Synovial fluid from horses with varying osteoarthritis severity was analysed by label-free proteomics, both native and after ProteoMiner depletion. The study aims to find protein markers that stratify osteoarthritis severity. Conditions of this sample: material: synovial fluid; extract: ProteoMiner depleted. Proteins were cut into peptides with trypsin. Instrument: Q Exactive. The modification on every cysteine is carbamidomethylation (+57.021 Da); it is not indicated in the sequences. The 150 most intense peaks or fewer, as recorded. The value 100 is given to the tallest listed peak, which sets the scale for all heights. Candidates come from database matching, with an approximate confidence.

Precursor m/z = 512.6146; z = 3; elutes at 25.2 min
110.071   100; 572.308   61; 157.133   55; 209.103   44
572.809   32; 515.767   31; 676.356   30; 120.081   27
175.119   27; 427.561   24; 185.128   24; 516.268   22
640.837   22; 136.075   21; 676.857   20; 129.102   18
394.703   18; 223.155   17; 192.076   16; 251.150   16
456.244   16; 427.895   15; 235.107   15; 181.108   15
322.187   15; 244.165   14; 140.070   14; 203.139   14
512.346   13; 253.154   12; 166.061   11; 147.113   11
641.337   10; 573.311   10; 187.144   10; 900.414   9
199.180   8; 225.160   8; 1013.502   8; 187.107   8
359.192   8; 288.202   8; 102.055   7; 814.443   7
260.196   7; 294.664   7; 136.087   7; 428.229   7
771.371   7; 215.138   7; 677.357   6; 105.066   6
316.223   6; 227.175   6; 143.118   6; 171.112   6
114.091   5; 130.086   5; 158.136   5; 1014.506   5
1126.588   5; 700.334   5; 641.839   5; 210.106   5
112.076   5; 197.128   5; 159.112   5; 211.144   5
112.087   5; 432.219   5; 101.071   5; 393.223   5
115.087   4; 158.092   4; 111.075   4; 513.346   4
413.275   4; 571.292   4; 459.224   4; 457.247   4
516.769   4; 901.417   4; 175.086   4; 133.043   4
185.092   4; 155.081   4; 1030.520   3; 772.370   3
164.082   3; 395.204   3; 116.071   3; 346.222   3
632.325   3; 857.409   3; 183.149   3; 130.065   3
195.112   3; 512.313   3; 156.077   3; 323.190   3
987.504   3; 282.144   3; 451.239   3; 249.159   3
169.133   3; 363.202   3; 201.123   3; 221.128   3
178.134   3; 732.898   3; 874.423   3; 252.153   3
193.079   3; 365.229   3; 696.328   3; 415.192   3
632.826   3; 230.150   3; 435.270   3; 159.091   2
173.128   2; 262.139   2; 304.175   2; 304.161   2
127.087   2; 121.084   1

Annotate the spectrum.
ion	m/z
imm(Q)	101.07
imm(E)	102.06
imm(H)	110.07
imm(H) 13C	111.08
imm(R-NH3)	112.09
a2	157.13
y1-NH3	158.09
a2 13C	158.14
y1	175.12
int(AH-CO)	181.11
b2	185.13
int(LL-CO)	199.18
int(AH)	209.10
int(AH) 13C	210.11
int(HL-CO)	223.16
int(LL)	227.18
int(HL)	251.15
int(HL) 13C	252.15
y4^2+	294.66
y2	304.16
int(LAH)	322.19
int(LAH) 13C	323.19
a4	365.23
b4	393.22
y6^2+	394.70
y6^2+ 13C	395.20
y3-NH3	415.19
y10^3+	427.56
y10^3+ 13C	427.90
y10^3+ 13C2	428.23
y3	432.22
int(LAHL)	435.27
y11^3+	451.24
y7^2+	459.22
y8^2+	515.77
y8^2+ 13C	516.27
y8^2+ 13C2	516.77
y4-NH3	571.29
y9^2+	572.31
y9^2+ 13C	572.81
y9^2+ 13C2	573.31
y10-NH3^2+	632.33
y10-NH3^2+ 13C	632.83
y10^2+	640.84
y10^2+ 13C	641.34
y10^2+ 13C2	641.84
y11^2+	676.36
y11^2+ 13C	676.86
y11^2+ 13C2	677.36
y5-NH3	700.33
y12^2+	732.90
y6-NH3	771.37
y6-NH3 13C	772.37
y7-NH3	900.41
y7-NH3 13C	901.42
y8-NH3	1013.50
y8-NH3 13C	1014.51
y8	1030.52
y9-NH3	1126.59

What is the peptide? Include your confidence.
ALAHLLEAERQER
Estimated probability: 0.99